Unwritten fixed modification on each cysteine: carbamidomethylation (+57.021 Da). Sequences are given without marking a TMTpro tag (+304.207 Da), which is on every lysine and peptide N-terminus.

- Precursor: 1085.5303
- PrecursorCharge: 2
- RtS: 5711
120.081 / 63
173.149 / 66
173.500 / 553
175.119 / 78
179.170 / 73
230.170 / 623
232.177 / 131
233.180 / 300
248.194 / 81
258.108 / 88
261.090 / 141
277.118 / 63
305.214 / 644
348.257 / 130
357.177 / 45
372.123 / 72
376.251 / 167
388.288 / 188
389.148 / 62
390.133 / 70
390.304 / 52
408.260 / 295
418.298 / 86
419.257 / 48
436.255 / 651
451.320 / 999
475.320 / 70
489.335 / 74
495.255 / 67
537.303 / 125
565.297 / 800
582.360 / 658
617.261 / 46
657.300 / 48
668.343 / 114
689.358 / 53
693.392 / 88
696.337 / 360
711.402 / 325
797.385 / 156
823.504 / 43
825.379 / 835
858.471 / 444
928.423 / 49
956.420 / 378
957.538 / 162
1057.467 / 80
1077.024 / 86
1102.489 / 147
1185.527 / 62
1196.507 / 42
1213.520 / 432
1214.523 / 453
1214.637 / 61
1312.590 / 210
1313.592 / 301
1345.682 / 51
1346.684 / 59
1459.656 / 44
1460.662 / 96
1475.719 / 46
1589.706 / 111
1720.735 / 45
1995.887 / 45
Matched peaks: 451.320 y1 +K; 582.360 y2 +M; 711.402 y3 +E; 858.471 y4 +F; 957.538 y5 +V; 1214.637 y7 +EQ; 1345.682 y8 +M; 436.255 b1 +M; 565.297 b2 +E; 696.337 b3 +M; 825.379 b4 +E; 956.420 b5 +M; 1213.520 b7 +EQ; 1312.590 b8 +V; 1459.656 b9 +F; 693.392 y3-H2O; 408.260 a1; 537.303 a2; 668.343 a3; 797.385 a4; 928.423 a5; 1185.527 a7; 1077.024 p-NH3++; 258.108 internal EQ; 261.090 internal EM; 277.118 internal FE; 357.177 internal EQV; 372.123 internal EME-H2O; 389.148 internal MEQ; 390.133 internal EME; 120.081 immonium F; 305.214 whole tag; 1214.523 b7 isotope; 1313.592 b8 isotope; 1346.684 y8 isotope
Proposed sequence: MEMEMEQVFEMK
Match probability: 0.99
Modified residues: only the fixed ones | Chemical formula: C81[13C]14H154N16[15N]4O28S4 | Precursor error: -0.7 ppm | Intensity explained: 72% | Backbone bonds with an ion: 10 of 11

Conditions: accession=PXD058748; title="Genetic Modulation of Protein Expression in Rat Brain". Derived from Rattus norvegicus. Sample details: material: whole brain. Protein cleavage by trypsin. Recorded with HCD fragmentation (instrument: Orbitrap Fusion).